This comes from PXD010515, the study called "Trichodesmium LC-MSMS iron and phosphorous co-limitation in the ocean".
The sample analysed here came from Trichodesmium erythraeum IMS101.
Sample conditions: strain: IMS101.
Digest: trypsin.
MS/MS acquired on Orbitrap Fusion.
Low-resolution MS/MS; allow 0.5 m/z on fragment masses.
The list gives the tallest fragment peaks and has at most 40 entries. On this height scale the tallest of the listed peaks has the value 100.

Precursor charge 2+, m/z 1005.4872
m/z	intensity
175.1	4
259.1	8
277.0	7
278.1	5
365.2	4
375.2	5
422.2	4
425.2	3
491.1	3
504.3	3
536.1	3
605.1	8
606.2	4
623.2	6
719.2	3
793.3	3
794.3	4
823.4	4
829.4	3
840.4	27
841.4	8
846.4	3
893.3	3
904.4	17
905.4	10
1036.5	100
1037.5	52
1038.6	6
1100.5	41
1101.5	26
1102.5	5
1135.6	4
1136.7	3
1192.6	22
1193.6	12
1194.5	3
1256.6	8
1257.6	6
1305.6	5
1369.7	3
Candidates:
1. EM(ox)YNSLGVPVPGM(ox)VESIR (90%)
Mods: oxidation on M2 and oxidation on M13; Elemental formula: C86H140N22O29S2; Calculated mass: 2008.9598 Da; Bonds covered: 8 of 17; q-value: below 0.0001; From protein: Phycobilisome protein (Tery_4799, Q10VH4); Protein positions: 85-102; Species: Trichodesmium erythraeum; Neutral mass: 2008.960 Da
Interpreted peaks:
175.1: y1
375.2: y3
504.3: y4
904.4: y8
1100.5: y10
1256.6: y12
1369.7: y13
277.0: b2
259.1: b2-H2O
422.2: b3-H2O
536.1: b4-H2O
623.2: b5-H2O
793.3: b7-H2O
794.3: b7-NH3
893.3: b8-NH3
905.4: y8 iso1
1101.5: y10 iso1
1257.6: y12 iso1